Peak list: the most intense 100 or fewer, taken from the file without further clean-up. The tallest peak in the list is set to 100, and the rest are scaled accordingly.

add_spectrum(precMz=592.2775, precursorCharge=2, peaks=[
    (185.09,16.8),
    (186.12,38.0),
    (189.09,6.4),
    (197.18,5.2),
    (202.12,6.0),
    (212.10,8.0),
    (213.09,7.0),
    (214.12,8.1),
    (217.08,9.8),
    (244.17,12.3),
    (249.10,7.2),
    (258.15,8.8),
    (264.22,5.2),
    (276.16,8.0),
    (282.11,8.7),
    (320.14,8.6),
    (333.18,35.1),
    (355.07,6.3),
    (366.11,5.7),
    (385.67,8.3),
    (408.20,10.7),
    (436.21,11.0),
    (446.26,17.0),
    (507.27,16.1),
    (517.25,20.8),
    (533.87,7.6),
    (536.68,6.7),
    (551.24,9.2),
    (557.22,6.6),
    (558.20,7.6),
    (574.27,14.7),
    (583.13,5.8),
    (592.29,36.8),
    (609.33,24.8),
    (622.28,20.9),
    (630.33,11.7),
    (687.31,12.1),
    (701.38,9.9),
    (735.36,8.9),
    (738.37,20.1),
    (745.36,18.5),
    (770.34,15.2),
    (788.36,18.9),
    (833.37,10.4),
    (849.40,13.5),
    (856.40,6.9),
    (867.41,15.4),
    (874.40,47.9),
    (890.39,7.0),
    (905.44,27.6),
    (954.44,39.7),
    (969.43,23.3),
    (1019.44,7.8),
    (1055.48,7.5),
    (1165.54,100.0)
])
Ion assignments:
276.16 → y2
333.18 → y3
446.26 → y4
609.33 → y5
738.37 → y6
867.41 → y7
954.44 → y8
1055.48 → y9
258.15 → y2-H2O
849.40 → y7-H2O
212.10 → b2-H2O
213.09 → b2-NH3
557.22 → b5-H2O
558.20 → b5-NH3
833.37 → b7-H2O
890.39 → b8-H2O
1019.44 → b9-H2O
202.12 → a2
Best candidate: QTSEEYLGEK
Confidence in the match: 99%
Modifications: none
Chemical formula: C50H78N12O21
Calculated monoisotopic mass: 1182.5404 Da
Error: -0.0 ppm
Explained intensity: 29%
Protein: Iron-sulfur cluster biogenesis chaperone, mitochondrial (SSQ1, Q05931)
Protein positions: 165-174

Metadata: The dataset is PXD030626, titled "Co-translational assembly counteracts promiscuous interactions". Derived from Saccharomyces cerevisiae. Recorded for this sample: material: affinity pull-down eluate. The protein sample was treated with trypsin for digestion. The spectra were recorded on Orbitrap Fusion Lumos. Fragments with a clear isotope pattern were recalculated as singly charged ions.